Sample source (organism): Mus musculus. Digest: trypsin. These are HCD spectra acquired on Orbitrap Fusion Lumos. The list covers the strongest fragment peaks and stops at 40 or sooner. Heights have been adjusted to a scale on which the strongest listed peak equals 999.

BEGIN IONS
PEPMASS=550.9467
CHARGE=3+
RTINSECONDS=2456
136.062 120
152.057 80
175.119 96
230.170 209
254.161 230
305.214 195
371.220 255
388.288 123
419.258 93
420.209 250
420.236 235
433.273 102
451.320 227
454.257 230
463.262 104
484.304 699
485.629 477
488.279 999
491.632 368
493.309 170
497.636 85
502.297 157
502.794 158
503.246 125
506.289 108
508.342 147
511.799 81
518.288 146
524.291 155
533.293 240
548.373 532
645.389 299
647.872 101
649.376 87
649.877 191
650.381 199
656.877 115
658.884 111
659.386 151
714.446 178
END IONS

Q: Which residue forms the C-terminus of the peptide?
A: Lysine, written K.

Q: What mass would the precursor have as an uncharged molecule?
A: Computed: 1649.818 Da. Method: (m/z − 1.00728) × 3.

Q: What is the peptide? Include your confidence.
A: [TMTpro]-NS[Phospho]PRPS[Phospho]PK[TMTpro]
Estimated confidence: 99%

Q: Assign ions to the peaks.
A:
488.279  b2-H3PO4
484.304  y6-H3PO4++
548.373  y2
371.220  b4-H3PO4++
420.209  b4++
533.293  y6++
254.161  internal-PR
451.320  y1
305.214  intact tag
714.446  y4-H3PO4
524.291  y6-H2O++
518.288  p-H3PO4+++
503.246  b6-H3PO4++
419.258  b1

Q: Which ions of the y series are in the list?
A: y1, y2 and y6.

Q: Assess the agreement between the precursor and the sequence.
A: Referenced to the computed m/z of 550.9469, the error is -0.4 ppm.

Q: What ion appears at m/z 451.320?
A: The peak at m/z 451.320 is the ion y1, which here means the last residue (K), charge 1+.